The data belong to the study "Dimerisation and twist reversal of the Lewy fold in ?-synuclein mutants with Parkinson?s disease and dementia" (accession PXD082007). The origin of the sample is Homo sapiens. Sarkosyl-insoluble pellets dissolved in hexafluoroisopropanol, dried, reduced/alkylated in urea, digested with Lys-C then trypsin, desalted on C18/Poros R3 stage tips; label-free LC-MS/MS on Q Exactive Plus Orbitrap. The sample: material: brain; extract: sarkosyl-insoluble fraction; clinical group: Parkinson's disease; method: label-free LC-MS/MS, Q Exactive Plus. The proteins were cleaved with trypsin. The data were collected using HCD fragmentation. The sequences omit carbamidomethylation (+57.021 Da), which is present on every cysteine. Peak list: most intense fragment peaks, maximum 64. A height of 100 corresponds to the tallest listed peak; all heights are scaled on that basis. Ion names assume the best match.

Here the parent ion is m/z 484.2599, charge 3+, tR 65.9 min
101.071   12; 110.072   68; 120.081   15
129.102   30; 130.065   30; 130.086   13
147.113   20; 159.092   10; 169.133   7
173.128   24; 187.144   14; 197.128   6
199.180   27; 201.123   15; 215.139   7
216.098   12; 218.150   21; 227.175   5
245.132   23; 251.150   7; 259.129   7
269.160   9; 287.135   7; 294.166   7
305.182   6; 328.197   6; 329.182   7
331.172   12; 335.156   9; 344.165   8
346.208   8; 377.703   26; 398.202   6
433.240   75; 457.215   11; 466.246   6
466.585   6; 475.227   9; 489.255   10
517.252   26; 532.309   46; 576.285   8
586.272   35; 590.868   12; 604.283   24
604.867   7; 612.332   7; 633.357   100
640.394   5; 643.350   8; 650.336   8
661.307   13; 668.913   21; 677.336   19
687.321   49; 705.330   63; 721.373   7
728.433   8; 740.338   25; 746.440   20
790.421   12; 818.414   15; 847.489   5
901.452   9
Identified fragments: 101.071 is imm Q | 129.102 is y1-H2O | 130.086 is y1-NH3 | 147.113 is y1 | 159.092 is imm W | 187.144 is internal-TL-CO | 197.128 is internal-TL-H2O | 201.123 is y2-NH3 | 215.139 is internal-TL | 216.098 is internal-SQ | 218.150 is y2 | 259.129 is b4²⁺ | 287.135 is internal-SQA | 328.197 is y3-H2O | 329.182 is y3-NH3 | 331.172 is b3 | 344.165 is b6-H2O²⁺ | 346.208 is y3 | 433.240 is y4 | 489.255 is a4 | 517.252 is b4 | 532.309 is y5 | 576.285 is a5 | 586.272 is b5-H2O | 604.283 is b5 | 633.357 is y6 | 677.336 is a6 | 687.321 is b6-H2O | 705.330 is b6 | 728.433 is y7-H2O | 746.440 is y7 | 790.421 is a7 | 818.414 is b7 | 847.489 is y8 | 901.452 is b8-H2O
Assignment: RSSWSTLTVSQAK, 0.99
PTMs: none; Formula: C62H103N19O21; Calculated monoisotopic mass: 1449.7576 Da; Mass error: +0.2 ppm; Matched intensity: 64%; Bonds covered: 10 of 12; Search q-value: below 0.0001; Taxon: Homo sapiens; Stretches of unproven order: R1-S3